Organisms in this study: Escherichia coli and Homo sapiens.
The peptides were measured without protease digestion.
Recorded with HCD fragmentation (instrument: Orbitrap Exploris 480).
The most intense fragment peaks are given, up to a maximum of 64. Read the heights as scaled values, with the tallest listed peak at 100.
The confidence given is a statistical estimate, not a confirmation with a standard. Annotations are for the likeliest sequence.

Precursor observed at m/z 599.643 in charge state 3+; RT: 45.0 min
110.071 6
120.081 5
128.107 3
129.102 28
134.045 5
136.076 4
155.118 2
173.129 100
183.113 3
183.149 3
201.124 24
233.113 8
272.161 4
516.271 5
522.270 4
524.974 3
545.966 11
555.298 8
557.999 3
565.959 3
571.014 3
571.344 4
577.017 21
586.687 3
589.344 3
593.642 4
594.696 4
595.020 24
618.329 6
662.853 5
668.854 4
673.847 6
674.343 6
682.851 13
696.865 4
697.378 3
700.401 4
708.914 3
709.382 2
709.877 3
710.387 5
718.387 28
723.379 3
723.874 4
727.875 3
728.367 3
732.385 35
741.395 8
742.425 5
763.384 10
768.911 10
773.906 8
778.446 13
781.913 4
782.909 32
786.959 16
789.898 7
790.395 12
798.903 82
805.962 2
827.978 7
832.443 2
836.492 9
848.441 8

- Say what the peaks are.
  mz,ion
120.081,Imm-F
134.045,y_1
173.129,a_2
183.113,b_2-H2O
201.124,b_2
233.113,y_2
272.161,b_3
565.959,y_15+++
593.642,p-H2O+++
709.382,b_13-H2O++
709.877,b_13-NH3++
718.387,b_13++
763.384,y_13++
773.906,b_14-H2O++
782.909,b_14++
789.898,y_14-H2O++
790.395,y_14-NH3++
798.903,y_14++
832.443,b_15++
848.441,y_15++

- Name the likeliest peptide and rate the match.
    TVAAVFRGRMSMKEVD | 0.99